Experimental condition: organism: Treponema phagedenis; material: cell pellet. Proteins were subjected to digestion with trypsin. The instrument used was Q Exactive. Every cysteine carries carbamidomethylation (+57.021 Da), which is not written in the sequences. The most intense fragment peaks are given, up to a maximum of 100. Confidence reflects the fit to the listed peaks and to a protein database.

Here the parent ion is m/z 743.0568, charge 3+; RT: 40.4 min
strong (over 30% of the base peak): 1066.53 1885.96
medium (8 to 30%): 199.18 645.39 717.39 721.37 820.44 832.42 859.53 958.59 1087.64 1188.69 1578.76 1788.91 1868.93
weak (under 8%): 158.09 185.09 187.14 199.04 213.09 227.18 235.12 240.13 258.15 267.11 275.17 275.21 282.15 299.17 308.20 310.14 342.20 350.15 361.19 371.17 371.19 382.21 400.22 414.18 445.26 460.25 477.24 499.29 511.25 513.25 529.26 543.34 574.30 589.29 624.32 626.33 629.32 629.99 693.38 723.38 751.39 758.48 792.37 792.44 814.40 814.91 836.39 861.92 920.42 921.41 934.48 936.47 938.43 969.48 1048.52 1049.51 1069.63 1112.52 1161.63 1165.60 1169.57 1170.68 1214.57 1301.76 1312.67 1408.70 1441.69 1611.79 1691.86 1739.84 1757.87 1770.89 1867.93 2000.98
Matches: {"LIDPPLHEFVPHDKEGQQK": 0.99}
Chemical formula: C101H155N27O30 | Calculated mass: 2226.1433 Da | Explained intensity: 63% | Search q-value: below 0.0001 | Residues the ladder does not order: H7-E8, G16-Q17, Q18-K19
Fragment annotation: y2 at 275.17, y4 at 460.25, y5 at 589.29, y6 at 717.39, y7 at 832.42, y8 at 969.48, y9 at 1066.53, y10 at 1165.60, y11 at 1312.67, y13 at 1578.76, y14 at 1691.86, y15 at 1788.91, y16 at 1885.96, y16(3+) at 629.32, y17 at 2000.98, b2 at 227.18, b3 at 342.20, b10 at 1161.63, y2-17 at 258.15, y9-18 at 1048.52, y9-17 at 1049.51, y10-18(2+) at 574.30, y15-18 at 1770.89, y16-18 at 1867.93, y16-17 at 1868.93, y16-18(2+) at 934.48, a2 at 199.18, int(DP-28) at 185.09, int(DP) at 213.09, int(PH) at 235.12, int(HE) at 267.11, int(PPL) at 308.20, int(DPP) at 310.14, int(PHD) at 350.15, int(HEF) at 414.18, int(PPLH) at 445.26, int(PLHE) at 477.24, int(HEFV) at 513.25, int(PLHEF) at 624.32, int(PPLHEF) at 721.37, int(PLHEFV) at 723.38
Likely interfering peptide: NALTEVTIPSSVKK/2 at m/z 743.93, with y2 at 275.21, b3 at 299.17, b4 at 400.22, b5 at 529.26, y6 at 645.39, y7 at 758.48, y8 at 859.53, y9 at 958.59, y10 at 1087.64, y11 at 1188.69, y12 at 1301.76